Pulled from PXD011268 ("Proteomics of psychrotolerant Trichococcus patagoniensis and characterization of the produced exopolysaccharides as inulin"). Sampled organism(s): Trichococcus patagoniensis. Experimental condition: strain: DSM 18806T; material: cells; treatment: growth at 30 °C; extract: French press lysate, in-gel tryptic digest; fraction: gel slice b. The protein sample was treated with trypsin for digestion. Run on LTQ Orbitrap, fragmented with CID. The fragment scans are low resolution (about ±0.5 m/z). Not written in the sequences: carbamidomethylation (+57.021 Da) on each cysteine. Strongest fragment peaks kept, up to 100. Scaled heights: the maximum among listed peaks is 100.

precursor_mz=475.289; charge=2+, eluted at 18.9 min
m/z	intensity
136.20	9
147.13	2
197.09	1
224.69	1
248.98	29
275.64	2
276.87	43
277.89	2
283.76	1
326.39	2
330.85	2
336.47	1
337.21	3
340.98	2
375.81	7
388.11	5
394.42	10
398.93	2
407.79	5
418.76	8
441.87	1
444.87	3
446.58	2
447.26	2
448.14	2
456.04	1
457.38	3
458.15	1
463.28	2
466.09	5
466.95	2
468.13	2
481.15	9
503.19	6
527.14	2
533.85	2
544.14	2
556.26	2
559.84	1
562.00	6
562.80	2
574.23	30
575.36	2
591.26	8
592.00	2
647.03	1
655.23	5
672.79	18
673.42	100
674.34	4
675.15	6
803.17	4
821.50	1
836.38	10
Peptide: LYVADLKK - 0.99
PTMs: none | Molecular formula: C45H76N10O12 | Monoisotopic mass: 948.5644 Da | Intensity explained: 73% | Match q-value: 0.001 | Order not shown by the fragments: none
Annotation: 136.20: immonium Y | 248.98: a2 | 276.87: b2 | 337.21: y6²⁺ | 388.11: y3 | 418.76: y7²⁺ | 466.09: prec-H2O²⁺ | 503.19: y4 | 556.26: y5-H2O | 562.00: b5 | 562.80: b5 13C | 574.23: y5 | 575.36: y5 13C | 655.23: y6-H2O | 673.42: y6 | 674.34: y6 13C | 675.15: b6 | 803.17: b7 | 836.38: y7